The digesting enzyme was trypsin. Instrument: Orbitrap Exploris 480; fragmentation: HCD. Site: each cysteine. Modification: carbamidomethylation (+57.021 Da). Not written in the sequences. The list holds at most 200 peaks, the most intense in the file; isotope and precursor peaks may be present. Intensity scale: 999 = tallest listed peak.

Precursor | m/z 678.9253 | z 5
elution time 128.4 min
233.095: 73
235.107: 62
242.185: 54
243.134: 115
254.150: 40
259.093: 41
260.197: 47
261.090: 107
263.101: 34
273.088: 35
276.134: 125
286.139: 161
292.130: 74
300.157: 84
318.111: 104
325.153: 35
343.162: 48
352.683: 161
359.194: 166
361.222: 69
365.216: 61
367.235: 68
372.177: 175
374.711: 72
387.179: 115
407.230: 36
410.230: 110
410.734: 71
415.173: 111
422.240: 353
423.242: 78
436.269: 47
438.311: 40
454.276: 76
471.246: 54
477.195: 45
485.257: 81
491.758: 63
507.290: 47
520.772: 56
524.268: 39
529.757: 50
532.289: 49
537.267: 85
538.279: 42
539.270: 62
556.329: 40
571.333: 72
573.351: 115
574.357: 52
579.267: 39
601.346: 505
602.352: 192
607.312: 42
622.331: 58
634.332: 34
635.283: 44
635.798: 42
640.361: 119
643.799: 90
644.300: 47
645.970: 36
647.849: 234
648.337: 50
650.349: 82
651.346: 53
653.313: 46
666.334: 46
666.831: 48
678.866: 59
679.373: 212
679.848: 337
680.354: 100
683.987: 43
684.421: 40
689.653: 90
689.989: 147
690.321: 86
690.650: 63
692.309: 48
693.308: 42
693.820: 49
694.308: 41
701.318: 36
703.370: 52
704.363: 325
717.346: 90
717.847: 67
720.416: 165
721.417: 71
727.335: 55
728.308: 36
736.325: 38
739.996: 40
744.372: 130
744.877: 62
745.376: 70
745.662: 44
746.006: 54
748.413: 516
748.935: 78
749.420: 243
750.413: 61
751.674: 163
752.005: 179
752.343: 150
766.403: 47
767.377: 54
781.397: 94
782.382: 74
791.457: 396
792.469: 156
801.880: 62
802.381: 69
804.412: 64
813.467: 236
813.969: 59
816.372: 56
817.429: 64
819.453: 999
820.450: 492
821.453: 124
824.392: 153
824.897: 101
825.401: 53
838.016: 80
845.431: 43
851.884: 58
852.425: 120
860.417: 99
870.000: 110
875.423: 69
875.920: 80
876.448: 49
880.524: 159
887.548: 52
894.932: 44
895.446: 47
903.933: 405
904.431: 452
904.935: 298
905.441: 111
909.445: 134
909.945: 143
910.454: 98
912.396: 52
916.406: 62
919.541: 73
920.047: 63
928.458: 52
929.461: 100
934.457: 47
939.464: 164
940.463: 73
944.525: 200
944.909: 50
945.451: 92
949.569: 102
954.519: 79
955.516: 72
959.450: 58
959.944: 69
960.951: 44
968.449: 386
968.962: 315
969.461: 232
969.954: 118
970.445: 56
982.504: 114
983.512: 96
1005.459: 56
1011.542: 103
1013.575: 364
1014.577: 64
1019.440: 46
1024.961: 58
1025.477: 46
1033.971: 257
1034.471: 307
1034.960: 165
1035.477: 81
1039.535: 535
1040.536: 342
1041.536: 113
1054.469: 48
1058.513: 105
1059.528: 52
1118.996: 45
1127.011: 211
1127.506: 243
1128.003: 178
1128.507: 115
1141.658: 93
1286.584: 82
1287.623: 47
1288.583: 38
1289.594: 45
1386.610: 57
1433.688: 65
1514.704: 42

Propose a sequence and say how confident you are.
* RPLSFFAYGVGEMEGFDRPGTHSAMLDGFAK - almost certain

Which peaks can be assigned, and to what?
m/z 365.216: y3
m/z 422.240: y4
m/z 537.267: y5
m/z 650.349: y6
m/z 781.397: y7
m/z 852.425: y8
m/z 939.464: y9
m/z 744.372: y14^2
m/z 801.880: y15^2
m/z 875.423: y16^2
m/z 903.933: y17^2
m/z 968.449: y18^2
m/z 645.970: y18^3
m/z 1033.971: y19^2
m/z 689.653: y19^3
m/z 1127.011: y21^2
m/z 751.674: y21^3
m/z 1286.584: y24^2
m/z 454.276: b4
m/z 601.346: b5
m/z 748.413: b6
m/z 374.711: b6^2
m/z 819.453: b7
m/z 410.230: b7^2
m/z 982.504: b8
m/z 491.758: b8^2
m/z 1039.535: b9
m/z 894.932: b16^2
m/z 529.757: y10-H2O^2
m/z 959.450: y18-H2O^2
m/z 1024.961: y19-H2O^2
m/z 436.269: b4-H2O
m/z 573.351: a5
m/z 720.416: a6
m/z 791.457: a7
m/z 954.519: a8
m/z 1011.542: a9
m/z 233.095: internal-EM-CO
m/z 235.107: internal-SF
m/z 261.090: internal-EM
m/z 263.101: internal-FD
m/z 276.134: internal-GFA
m/z 286.139: internal-VGE
m/z 292.130: internal-AYG
m/z 318.111: internal-GEM
m/z 343.162: internal-GVGE
m/z 410.734: b7^2+i
m/z 423.242: y4+i
m/z 574.357: a5+i
m/z 602.352: b5+i
m/z 689.989: y19^3+i
m/z 690.321: y19^3+2i
m/z 690.650: y19^3+3i
m/z 721.417: a6+i
m/z 744.877: y14^2+i
m/z 745.376: y14^2+2i
m/z 749.420: b6+i
m/z 752.005: y21^3+i
m/z 752.343: y21^3+2i
m/z 802.381: y15^2+i
m/z 820.450: b7+i
m/z 821.453: b7+2i
m/z 875.920: y16^2+i
m/z 904.431: y17^2+i
m/z 904.935: y17^2+2i
m/z 905.441: y17^2+3i
m/z 940.463: y9+i
m/z 955.516: a8+i
m/z 959.944: y18-H2O^2+i
m/z 983.512: b8+i
m/z 1034.471: y19^2+i
m/z 1040.536: b9+i
m/z 1041.536: b9+2i
m/z 1127.506: y21^2+i
m/z 1128.003: y21^2+2i
m/z 1128.507: y21^2+3i